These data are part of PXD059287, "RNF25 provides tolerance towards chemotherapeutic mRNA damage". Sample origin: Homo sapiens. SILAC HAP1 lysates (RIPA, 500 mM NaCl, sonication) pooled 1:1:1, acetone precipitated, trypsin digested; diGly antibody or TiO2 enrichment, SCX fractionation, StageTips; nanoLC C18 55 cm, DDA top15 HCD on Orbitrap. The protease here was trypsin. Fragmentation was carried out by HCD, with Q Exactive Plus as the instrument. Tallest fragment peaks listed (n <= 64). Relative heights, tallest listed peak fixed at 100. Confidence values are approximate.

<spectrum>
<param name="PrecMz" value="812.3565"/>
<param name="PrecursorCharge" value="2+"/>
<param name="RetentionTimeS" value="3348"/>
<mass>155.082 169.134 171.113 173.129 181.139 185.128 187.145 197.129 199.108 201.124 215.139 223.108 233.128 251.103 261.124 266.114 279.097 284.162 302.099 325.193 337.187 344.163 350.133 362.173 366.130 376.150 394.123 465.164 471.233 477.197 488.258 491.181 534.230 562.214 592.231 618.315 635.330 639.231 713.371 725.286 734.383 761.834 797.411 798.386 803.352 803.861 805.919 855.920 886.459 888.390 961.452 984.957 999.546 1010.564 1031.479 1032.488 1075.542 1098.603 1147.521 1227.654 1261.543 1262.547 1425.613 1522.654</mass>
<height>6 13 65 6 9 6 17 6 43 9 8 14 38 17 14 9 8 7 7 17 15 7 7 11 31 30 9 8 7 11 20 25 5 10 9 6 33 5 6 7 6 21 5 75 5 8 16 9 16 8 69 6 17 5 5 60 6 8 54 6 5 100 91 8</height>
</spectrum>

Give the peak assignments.
mz,ion
171.113,a2+
181.139,y1+
199.108,b2+
233.128,int(PY-CO)
251.103,int(YD-CO)
261.124,int(PY)
279.097,int(YD)
302.099,int(DDA)
325.193,y3+
344.163,b3-H2O+
350.133,int(DAY)
362.173,b3+
376.150,int(PYD)
394.123,int(YDD)
465.164,int(YDDA)
471.233,y4-NH3+
477.197,b4+
488.258,y4+
491.181,int(PYDD)
562.214,int(PYDDA)
592.231,b5+
635.330,y5+
761.834,y12++
798.386,y6+
803.352,parent-H2O++
961.452,y7+
1032.488,y8+
1147.521,y9+
1262.547,y10+
1425.613,y11+
1522.654,y12+

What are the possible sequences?
TPYDDAYYFYGSR[Label:13C(6)]
Certainty: secure

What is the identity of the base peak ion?
The peak at m/z 1262.547 belongs to y10+, i.e. the last 10 residues (DDAYYFYGSR), charge 1+.